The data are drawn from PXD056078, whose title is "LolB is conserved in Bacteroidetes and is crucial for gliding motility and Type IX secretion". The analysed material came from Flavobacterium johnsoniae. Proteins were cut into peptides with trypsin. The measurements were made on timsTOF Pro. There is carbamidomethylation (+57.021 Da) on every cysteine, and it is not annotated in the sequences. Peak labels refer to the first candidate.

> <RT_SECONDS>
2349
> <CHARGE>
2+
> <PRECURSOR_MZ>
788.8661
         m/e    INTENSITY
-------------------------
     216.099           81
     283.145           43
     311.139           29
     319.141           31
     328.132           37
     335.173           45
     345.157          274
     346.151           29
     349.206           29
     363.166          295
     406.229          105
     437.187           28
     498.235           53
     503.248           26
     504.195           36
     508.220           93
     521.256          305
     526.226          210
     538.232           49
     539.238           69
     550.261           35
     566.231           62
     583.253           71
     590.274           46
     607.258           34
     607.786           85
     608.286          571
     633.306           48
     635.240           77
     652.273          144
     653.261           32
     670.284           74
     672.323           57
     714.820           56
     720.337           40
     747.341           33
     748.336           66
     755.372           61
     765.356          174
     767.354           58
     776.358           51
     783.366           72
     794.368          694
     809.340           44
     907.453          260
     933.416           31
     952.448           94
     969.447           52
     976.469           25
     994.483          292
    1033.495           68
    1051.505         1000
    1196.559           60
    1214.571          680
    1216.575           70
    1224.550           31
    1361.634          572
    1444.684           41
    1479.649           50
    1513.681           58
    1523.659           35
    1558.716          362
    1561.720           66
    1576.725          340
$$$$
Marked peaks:
- 216.099: b2
- 283.145: int FY-CO
- 311.139: int FY
- 335.173: a3
- 345.157: b3-H2O
- 349.206: y3
- 363.166: b3
- 406.229: y4
- 498.235: a4
- 503.248: y5-H2O
- 508.220: b4-H2O
- 521.256: y5
- 526.226: b4
- 566.231: b5-NH3
- 583.253: b5
- 590.274: y6-H2O
- 607.786: y11++
- 608.286: y6
- 652.273: b6-H2O
- 653.261: b6-NH3
- 670.284: b6
- 672.323: y12-H2O++
- 755.372: a7
- 765.356: b7-H2O
- 776.358: y7-H2O
- 783.366: b7
- 794.368: y7
- 907.453: y8
- 969.447: b8
- 976.469: y9-H2O
- 994.483: y9
- 1033.495: y10-H2O
- 1051.505: y10
- 1196.559: y11-H2O
- 1214.571: y11
- 1361.634: y12
- 1444.684: y13-H2O
- 1576.725: precursor
Candidate peptides: {"NTFYGSLWSN(+0.98)GTTK": "99%"}
Modified residues: deamidation on N10
Molecular formula: C71H101N17O24
Calculated mass: 1575.7205 Da
Precursor error: -1.8 ppm
Intensity explained: 82%
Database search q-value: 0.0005
Protein match: Iron complex outermembrane recepter protein (SAMN05444388_10520, A0A1M5NI94)
Position in protein: 272-285
Organism: Flavobacterium johnsoniae
Measured neutral mass: 1575.718 Da
Residues the ladder does not order: N1-T2, T12-K14